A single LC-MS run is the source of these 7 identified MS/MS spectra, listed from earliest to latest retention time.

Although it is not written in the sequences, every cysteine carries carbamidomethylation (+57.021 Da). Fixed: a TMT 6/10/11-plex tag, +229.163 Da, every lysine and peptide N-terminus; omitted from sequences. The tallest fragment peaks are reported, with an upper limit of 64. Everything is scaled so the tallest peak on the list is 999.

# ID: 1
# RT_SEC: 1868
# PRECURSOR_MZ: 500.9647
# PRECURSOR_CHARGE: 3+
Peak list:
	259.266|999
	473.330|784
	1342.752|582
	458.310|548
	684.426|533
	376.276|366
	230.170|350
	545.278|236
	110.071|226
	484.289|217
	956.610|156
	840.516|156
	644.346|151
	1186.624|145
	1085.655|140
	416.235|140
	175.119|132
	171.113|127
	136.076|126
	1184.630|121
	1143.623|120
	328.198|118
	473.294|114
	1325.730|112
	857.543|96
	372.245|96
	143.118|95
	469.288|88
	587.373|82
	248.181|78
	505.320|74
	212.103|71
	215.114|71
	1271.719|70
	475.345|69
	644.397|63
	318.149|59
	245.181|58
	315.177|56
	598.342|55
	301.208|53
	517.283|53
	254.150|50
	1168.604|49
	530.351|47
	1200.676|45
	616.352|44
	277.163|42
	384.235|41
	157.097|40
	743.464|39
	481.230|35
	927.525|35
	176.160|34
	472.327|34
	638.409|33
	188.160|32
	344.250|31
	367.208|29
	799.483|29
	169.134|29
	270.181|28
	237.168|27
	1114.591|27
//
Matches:
1. ADEVPVREK: 99%
Explained intensity: 25%
Precursor neutral mass: 1499.872 Da
Order not fixed by the main ion series: P5-R7
Peak labels:
y1 +K: 376.276
y2 +E: 505.320
y5 +PVR: 857.543
y6 +V: 956.610
y7 +E: 1085.655
y8 +D: 1200.676
b1 +A: 301.208
b2 +D: 416.235
b3 +E: 545.278
b4 +V: 644.346
y3-NH3: 644.397
y4-NH3: 743.464
y5-NH3: 840.516
a3: 517.283
a4: 616.352
tag ion: 230.170

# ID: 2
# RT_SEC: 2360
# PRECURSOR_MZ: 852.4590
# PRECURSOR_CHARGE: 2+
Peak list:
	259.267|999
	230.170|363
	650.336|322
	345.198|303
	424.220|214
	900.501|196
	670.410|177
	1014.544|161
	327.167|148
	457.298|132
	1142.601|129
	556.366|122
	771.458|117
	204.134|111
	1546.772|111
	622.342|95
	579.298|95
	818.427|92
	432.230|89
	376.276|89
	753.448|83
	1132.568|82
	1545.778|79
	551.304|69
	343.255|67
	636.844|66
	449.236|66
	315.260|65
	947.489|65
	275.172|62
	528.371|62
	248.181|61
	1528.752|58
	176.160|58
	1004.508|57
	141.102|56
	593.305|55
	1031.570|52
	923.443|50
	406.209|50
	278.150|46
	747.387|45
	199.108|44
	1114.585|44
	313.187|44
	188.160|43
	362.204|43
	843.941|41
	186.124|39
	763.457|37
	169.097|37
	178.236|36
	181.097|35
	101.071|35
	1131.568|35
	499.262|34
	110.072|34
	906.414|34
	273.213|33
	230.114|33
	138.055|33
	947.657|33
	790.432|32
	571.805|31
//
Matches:
1. SDGRYDEIYK: 90%
Explained intensity: 12%
Precursor neutral mass: 1702.903 Da
Order not fixed by the main ion series: S1-D2, G3-D6, E7-Y9
Peak labels:
y1 +K: 376.276
y8++: 636.844
b2 +SD: 432.230
b6: 923.443
y4-H2O: 763.457
b6-NH3: 906.414
parent-NH3++: 843.941
tag ion: 230.170

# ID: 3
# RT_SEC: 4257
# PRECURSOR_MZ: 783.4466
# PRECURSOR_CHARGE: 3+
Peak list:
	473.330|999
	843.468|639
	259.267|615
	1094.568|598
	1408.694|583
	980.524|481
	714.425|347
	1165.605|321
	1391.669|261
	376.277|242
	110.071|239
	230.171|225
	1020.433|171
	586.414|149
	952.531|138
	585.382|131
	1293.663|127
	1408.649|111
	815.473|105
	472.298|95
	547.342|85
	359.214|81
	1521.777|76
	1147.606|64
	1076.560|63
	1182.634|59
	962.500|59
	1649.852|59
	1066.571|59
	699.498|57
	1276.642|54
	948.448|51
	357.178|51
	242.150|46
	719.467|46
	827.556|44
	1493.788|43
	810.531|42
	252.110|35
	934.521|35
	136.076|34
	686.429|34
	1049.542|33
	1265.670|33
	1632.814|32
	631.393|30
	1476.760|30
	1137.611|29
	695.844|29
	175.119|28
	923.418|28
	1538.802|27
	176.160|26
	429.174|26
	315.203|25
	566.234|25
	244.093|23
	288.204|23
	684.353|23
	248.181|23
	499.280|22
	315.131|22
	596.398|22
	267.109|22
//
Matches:
1. ELLEEHNAQDIQIIPK: 99%
Explained intensity: 80%
Precursor neutral mass: 2347.318 Da
Order not fixed by the main ion series: none
Peak labels:
y1 +K: 376.277
y2 +P: 473.330
y3 +I: 586.414
y4 +I: 699.498
y5 +Q: 827.556
b1 +E: 359.214
b2 +L: 472.298
b3 +L: 585.382
b4 +E: 714.425
b5 +E: 843.468
b6 +H: 980.524
b7 +N: 1094.568
b8 +A: 1165.605
b9 +Q: 1293.663
b10 +D: 1408.694
b11 +I: 1521.777
y5-NH3: 810.531
b7-H2O: 1076.560
b8-H2O: 1147.606
b9-NH3: 1276.642
b10-NH3: 1391.669
b10-H2O++: 695.844
b12-NH3: 1632.814
a4: 686.429
a5: 815.473
a6: 952.531
a7: 1066.571
a8: 1137.611
a9: 1265.670
a11: 1493.788
int IQ: 242.150
int QD: 244.093
int HN: 252.110
int EH: 267.109
int AQD: 315.131
int QDI: 357.178
int NAQD: 429.174
imm H: 110.071
tag ion: 230.171

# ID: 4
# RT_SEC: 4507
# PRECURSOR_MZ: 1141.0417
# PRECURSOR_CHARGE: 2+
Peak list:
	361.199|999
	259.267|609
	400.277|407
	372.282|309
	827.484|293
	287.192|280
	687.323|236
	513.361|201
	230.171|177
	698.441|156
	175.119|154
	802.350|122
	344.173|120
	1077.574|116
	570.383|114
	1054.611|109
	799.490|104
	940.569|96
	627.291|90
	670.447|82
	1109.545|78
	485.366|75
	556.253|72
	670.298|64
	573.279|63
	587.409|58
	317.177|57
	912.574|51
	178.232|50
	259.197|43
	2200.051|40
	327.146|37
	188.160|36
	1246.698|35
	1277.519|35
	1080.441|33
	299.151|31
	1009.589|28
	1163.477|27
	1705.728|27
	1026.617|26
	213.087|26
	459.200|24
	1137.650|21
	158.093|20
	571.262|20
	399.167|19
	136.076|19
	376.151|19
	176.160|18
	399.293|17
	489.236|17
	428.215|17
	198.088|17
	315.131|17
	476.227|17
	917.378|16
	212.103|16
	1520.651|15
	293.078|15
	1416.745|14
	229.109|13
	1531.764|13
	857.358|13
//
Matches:
1. GIIGQEINM[Oxidation]YDDNPDWR: 99%
Explained intensity: 76%
Precursor neutral mass: 2280.069 Da
Order not fixed by the main ion series: none
Peak labels:
y1 +R: 175.119
y2 +W: 361.199
y3 +D: 476.227
y4 +P: 573.279
y5 +N: 687.323
y6 +D: 802.350
y7 +D: 917.378
y8 +Y: 1080.441
b1 +G: 287.192
b2 +I: 400.277
b3 +I: 513.361
b4 +G: 570.383
b5 +Q: 698.441
b6 +E: 827.484
b7 +I: 940.569
b8 +N: 1054.611
y1-NH3: 158.093
y2-NH3: 344.173
y3-NH3: 459.200
y4-NH3: 556.253
y5-NH3: 670.298
y9-CH4SO: 1163.477
y10-CH4SO: 1277.519
b9-CH4SO: 1137.650
a1: 259.197
a2: 372.282
a3: 485.366
a5: 670.447
a6: 799.490
a7: 912.574
a8: 1026.617
int NP: 212.103
int PD: 213.087
int GQE: 315.131
int PDW: 399.167
int IGQE: 428.215
imm Y: 136.076
tag ion: 230.171

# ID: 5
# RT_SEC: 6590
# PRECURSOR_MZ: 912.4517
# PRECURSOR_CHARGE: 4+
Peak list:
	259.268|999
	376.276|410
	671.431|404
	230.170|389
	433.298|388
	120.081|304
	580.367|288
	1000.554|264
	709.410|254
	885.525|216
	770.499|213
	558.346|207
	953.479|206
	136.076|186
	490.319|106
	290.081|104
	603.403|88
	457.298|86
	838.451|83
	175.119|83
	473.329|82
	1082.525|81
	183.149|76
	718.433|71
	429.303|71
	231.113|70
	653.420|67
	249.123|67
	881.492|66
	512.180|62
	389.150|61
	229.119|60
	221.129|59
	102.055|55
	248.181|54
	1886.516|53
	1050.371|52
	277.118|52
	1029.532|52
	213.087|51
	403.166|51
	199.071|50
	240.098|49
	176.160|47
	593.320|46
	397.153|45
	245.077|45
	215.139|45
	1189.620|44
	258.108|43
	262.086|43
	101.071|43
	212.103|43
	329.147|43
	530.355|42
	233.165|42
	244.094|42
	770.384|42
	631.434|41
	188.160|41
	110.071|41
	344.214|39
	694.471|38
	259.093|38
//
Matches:
1. NITIVDDQGNEQLCEVLFTFENEEFGK: 90%
Explained intensity: 61%
Precursor neutral mass: 3645.778 Da
Order not fixed by the main ion series: Q8-N22
Peak labels:
y1 +K: 376.276
y2 +G: 433.298
y3 +F: 580.367
y4 +E: 709.410
y5 +E: 838.451
b1 +N: 344.214
b2 +I: 457.298
b3 +T: 558.346
b4 +I: 671.431
b5 +V: 770.499
b6 +D: 885.525
b7 +D: 1000.554
b4-H2O: 653.420
a2: 429.303
a3: 530.355
int IT: 215.139
int FT-CO: 221.129
int EV: 229.119
int FT-H2O: 231.113
int EQ-H2O: 240.098
int DQ: 244.094
int FT: 249.123
int EQ: 258.108
int EE: 259.093
int CE-CO: 262.086
int FE: 277.118
int CE: 290.081
int CEV: 389.150
int LCE: 403.166
imm Q: 101.071
imm E: 102.055
imm F: 120.081
tag ion: 230.170

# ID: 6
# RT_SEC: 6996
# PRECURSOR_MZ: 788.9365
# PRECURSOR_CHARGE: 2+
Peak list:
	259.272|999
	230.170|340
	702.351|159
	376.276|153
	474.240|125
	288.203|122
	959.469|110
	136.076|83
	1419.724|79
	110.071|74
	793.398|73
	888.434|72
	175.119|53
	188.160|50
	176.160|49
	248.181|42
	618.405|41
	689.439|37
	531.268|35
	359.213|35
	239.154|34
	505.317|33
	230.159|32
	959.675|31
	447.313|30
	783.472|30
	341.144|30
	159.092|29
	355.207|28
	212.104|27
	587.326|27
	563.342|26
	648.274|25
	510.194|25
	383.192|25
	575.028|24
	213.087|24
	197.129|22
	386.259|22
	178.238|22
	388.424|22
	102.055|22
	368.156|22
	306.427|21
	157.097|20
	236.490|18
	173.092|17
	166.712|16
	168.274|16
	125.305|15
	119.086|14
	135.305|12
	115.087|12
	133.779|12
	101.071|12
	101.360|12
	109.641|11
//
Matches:
1. EDLDWAIEK: 99%
Explained intensity: 33%
Precursor neutral mass: 1575.858 Da
Order not fixed by the main ion series: none
Peak labels:
y1 +K: 376.276
y2 +E: 505.317
y3 +I: 618.405
y4 +A: 689.439
b1 +E: 359.213
b2 +D: 474.240
b3 +L: 587.326
b4 +D: 702.351
b5 +W: 888.434
b6 +A: 959.469
imm E: 102.055
imm W: 159.092
tag ion: 230.170

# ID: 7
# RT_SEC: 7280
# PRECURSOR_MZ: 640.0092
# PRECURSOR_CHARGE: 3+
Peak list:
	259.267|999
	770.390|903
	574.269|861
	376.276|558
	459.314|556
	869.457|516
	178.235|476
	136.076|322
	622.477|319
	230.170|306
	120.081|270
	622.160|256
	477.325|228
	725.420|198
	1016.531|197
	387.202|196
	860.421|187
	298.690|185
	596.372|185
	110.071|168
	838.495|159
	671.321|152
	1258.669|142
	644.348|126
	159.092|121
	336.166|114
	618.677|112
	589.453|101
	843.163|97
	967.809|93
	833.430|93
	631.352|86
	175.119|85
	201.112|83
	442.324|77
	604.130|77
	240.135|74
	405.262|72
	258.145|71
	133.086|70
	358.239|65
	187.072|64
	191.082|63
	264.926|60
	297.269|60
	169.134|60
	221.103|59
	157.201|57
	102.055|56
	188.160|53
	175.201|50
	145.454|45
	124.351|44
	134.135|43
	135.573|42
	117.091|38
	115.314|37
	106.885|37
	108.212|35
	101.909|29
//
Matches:
1. DNDPVVFLEHM[Oxidation]K: 99%
Explained intensity: 48%
Precursor neutral mass: 1917.006 Da
Order not fixed by the main ion series: D1-D3, L8-M11
Peak labels:
y1 +K: 376.276
b3 +DND: 574.269
b4 +P: 671.321
b5 +V: 770.390
b6 +V: 869.457
b7 +F: 1016.531
y2-CH4SO: 459.314
y3-CH4SO: 596.372
y4-CH4SO: 725.420
y5-CH4SO: 838.495
parent-CH4SO+++: 618.677
imm E: 102.055
imm H: 110.071
imm F: 120.081
tag ion: 230.170

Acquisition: This one is from Bacillus subtilis PY79. Recorded for this sample: strain: PY79; material: mature spores; extract: high pH reversed-phase peptide fraction; fraction: 2. The protease used was trypsin. Acquisition was done on Orbitrap Fusion.